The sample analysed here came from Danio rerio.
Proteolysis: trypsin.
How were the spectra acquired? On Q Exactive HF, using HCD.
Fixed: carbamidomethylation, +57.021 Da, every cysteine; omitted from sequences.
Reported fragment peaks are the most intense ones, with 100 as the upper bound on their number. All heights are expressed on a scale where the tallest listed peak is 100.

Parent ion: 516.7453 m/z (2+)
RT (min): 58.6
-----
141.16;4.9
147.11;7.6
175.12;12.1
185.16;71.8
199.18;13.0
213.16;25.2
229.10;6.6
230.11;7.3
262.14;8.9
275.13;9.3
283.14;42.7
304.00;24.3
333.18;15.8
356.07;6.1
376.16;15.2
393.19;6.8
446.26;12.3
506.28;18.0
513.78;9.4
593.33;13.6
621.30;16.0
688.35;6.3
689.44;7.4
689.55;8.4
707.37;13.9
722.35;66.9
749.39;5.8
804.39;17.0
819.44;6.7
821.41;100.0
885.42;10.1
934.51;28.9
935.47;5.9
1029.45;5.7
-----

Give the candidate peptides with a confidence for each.
FYTDLMSR
Est. probability: 99%

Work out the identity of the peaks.
175.12 = y1 +R, 393.19 = y3 +MS, 506.28 = y4 +L, 621.30 = y5 +D, 722.35 = y6 +T, 885.42 = y7 +Y, 376.16 = y3-NH3, 283.14 = a2

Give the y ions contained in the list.
y1, y3, y4, y5, y6 and y7.